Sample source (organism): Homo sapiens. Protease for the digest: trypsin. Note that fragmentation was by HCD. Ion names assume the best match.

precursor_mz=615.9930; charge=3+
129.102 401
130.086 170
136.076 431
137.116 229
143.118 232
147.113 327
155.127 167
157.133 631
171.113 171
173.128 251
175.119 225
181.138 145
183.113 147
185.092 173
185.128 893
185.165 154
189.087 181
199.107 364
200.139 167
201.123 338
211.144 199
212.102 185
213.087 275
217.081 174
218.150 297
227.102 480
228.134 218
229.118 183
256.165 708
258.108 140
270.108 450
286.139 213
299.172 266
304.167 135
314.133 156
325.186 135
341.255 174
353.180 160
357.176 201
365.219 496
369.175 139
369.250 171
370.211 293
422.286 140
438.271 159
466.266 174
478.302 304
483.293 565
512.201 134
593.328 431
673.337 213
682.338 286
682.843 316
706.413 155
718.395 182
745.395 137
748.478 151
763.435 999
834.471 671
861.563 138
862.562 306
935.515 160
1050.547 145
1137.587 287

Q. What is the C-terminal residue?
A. It is lysine (K).

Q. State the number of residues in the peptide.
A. The peptide is 18 residues long.

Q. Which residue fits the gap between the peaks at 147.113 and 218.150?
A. Measured gap 71.037 versus residue mass 71.037: a match to alanine (A).

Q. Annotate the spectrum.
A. 129.102 y(1)-H2O, 130.086 y(1)-NH3, 143.118 int. GL-CO, 147.113 y(1), 157.133 a(2), 171.113 int. GL, 183.113 y(3)++, 185.128 b(2), 189.087 int. ES-CO, 199.107 int. PE-CO, 200.139 y(2)-H2O, 201.123 y(2)-NH3, 212.102 int. NP, 217.081 int. ES, 218.150 y(2), 227.102 int. PE, 228.134 int. LN, 229.118 int. LD, 256.165 b(3), 286.139 int. GLD, 299.172 int. ALN, 314.133 int. PES, 325.186 int. LNP, 341.255 a(4), 357.176 int. AGLD, 365.219 y(3), 369.250 b(4), 370.211 int. AALN, 466.266 b(5)-NH3, 478.302 y(4), 483.293 b(5), 593.328 y(5), 673.337 y(13)-H2O++, 682.338 y(13)++, 682.843 y(13)++ isotope, 706.413 y(6), 763.435 y(7), 834.471 y(8), 935.515 y(9), 1050.547 y(10), 1137.587 y(11)

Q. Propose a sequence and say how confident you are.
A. LAALNPESN(deam)TAGLDIFAK
Est. probability: 0.99

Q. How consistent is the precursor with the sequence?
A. Taking 615.9913 as the calculated m/z, the error equals +2.8 ppm.